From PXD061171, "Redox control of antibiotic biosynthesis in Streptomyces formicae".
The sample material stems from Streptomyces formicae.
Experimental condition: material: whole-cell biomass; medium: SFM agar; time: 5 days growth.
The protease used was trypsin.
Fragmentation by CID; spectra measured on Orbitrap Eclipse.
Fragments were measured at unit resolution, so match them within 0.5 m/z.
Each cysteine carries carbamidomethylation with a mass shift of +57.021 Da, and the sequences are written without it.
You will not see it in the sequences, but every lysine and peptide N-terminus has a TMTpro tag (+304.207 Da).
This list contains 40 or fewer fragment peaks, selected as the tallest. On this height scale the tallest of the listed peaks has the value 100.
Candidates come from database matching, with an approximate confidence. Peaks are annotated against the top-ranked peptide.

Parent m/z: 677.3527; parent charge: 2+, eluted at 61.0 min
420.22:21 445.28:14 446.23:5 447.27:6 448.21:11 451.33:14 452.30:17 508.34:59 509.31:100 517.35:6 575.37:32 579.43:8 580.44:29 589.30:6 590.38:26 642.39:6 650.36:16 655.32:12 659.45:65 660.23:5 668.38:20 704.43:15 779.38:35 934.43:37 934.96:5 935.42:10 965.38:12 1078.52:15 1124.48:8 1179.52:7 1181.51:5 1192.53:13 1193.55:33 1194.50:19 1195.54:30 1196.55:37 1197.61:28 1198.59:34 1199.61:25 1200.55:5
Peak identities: 575.37: y4; 704.43: y5; 934.43: y7; 420.22: b1; 650.36: b3; 779.38: b4; 965.38: b5; 1078.52: b6; 1179.52: b7; 668.38: precursor-H2O++
First choice: DTEEWLTR [99%]
Chemical formula: C53[13C]7H93N13[15N]2O20
Share of listed intensity explained: 25%
Backbone bonds with an ion: 6 of 7
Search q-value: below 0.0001
Protein match: Polynucleotide kinase PNKP phosphatase domain-containing protein (KY5_7462, A0A291QKX8)
Precursor neutral mass: 1352.691 Da